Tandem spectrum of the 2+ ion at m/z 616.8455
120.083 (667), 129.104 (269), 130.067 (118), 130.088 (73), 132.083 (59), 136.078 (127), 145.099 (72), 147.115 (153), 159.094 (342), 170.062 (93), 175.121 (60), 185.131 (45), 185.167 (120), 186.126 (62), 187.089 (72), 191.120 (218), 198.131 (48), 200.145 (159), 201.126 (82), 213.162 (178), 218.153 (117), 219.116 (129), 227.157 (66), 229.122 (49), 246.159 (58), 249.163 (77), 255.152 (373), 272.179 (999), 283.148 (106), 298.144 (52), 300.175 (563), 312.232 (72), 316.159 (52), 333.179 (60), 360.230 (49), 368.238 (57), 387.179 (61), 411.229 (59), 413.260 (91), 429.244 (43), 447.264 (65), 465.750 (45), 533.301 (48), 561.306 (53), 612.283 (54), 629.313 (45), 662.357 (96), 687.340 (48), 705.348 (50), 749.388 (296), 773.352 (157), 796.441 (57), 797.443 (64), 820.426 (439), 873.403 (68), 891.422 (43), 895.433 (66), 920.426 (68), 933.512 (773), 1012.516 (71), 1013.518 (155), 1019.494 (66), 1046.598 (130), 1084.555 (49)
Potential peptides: {"WLLASTNSNVK": 0.99}
Modifications: none
Formula: C55H89N15O17
Bonds covered: 9 of 10
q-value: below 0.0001
Measured neutral mass: 1231.676 Da
Annotation: y1 (147.115); y3 (360.230); y4 (447.264); y5 (561.306); y6 (662.357); y7 (749.388); y8 (820.426); y9 (933.512); y10 (1046.598); b2 (300.175); b3 (413.260); y1-H2O (129.104); y1-NH3 (130.088); a2 (272.179); internal LA (185.131); immonium W (159.094)
Apparently also in the isolation window: VIVFPEGEDAR, 2+, precursor 616.33. Ions: y1 (175.121); b2 (213.162); y2 (246.159); b3 (312.232); y7 (773.352); y8 (920.426); y9 (1019.494)

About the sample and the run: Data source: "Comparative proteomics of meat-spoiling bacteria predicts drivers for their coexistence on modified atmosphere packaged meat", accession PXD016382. Cleaved with trypsin. Spectra were recorded on Q Exactive HF-X using HCD fragmentation.